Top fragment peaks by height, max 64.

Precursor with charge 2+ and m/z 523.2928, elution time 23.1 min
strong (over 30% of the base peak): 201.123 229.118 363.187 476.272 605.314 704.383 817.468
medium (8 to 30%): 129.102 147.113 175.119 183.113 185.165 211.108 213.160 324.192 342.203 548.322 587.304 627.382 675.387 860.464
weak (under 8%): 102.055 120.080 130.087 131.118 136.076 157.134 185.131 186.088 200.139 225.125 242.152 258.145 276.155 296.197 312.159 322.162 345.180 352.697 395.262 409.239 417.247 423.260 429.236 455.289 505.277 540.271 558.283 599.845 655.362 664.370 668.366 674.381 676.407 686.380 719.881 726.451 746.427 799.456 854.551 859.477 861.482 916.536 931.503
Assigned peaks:
y1 +K: 147.113
y2 +E: 276.155
y3 +S: 363.187
y4 +I: 476.272
y5 +E: 605.314
y6 +V: 704.383
y6²⁺: 352.697
y7 +I: 817.468
y7²⁺: 409.239
y8 +V: 916.536
b2 +EV: 229.118
b3 +I: 342.203
y1-H2O: 129.102
y1-NH3: 130.087
y2-H2O: 258.145
y3-H2O: 345.180
y5-H2O: 587.304
y7-H2O: 799.456
b2-H2O: 211.108
b3-H2O: 324.192
b4-H2O: 423.260
a1: 102.055
a2: 201.123
int. VI-CO: 185.165
int. VI: 213.160
int. VEIS: 429.236
int. IVEI: 455.289
Assignment: EVIVEISEK
Probability correct: 99%
Modifications: none
Elemental formula: C46H80N10O17
Error: +0.7 ppm
Matched intensity: 74%
Backbone bonds with an ion: 8 of 8
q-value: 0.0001
Source protein: KpsF/GutQ family protein (Celly_0031, F0RFC4)
Position in protein: 221-229
Species: Cellulophaga lytica
Order not fixed by the main ion series: none

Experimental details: Organisms in this study: Cellulophaga lytica and Pseudosulfitobacter pseudonitzschiae. Experimental condition: material: cells from agar colonies; medium: RMAR agar (1.2% agar). enzyme=trypsin. MS/MS on Orbitrap Exploris 480, fragmentation by HCD.